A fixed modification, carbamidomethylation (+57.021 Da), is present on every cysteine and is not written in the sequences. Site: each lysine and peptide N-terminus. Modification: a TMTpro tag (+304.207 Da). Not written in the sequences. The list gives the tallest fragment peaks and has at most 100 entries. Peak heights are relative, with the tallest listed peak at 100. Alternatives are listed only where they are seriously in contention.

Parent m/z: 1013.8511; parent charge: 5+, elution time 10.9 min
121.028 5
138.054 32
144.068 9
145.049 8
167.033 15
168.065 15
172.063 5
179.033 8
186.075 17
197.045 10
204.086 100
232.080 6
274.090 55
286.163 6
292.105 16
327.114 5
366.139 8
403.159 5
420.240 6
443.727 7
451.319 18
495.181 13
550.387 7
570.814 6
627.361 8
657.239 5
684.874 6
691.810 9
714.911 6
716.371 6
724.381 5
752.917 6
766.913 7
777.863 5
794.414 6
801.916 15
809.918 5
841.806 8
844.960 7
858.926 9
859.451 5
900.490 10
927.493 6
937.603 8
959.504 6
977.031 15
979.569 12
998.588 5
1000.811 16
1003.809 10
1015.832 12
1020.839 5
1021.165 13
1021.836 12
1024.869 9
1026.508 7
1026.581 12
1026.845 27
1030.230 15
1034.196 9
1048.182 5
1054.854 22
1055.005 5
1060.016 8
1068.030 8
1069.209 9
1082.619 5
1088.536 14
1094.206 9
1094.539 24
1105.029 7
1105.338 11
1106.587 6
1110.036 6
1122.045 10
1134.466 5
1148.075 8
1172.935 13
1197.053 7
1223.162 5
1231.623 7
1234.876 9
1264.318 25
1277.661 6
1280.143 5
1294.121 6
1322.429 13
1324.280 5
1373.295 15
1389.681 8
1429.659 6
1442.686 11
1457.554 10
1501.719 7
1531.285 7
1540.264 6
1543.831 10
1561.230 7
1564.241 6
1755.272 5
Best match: DGSIVIHNLDYSDNGTFTCDVK, glycosylated (about 1986 Da of glycan, composition uncertain), taking the precursor as the M+1 isotope peak
Confidence in the match: 90%
Precursor neutral mass: 5064.219 Da
Ions assigned: {"HexNAc fragment": 138.054, "HexNAc fragment": 144.068, "HexNAc-2H2O": 168.065, "HexNAc-H2O": 186.075, "HexNAc": 204.086, "NeuAc-H2O": 274.090, "NeuAc": 292.105, "HexHexNAc": 366.139, "b1": 420.240, "y1": 451.319, "y2": 550.387, "b8^2": 570.814, "b9^2": 627.361, "HexHexNAcNeuAc": 657.239, "b10^2": 684.874, "b12^2": 809.918, "b13-17^2": 858.926, "a7": 998.588, "b7": 1026.581, "Y0^3": 1026.845, "b17-18^2": 1068.030, "Y1^3": 1094.539, "y8": 1231.623, "Y5^3": 1324.280, "y10-18": 1442.686}

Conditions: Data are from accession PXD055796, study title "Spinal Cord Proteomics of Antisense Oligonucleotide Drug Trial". Derived from Homo sapiens. Sample details: run type: fraction series; material: spinal cord tissue; extract: high-pH reversed-phase peptide fraction; fraction: 56. Digestion was done with trypsin. Mass spectrometer: Orbitrap Astral. Fragmentation method: HCD.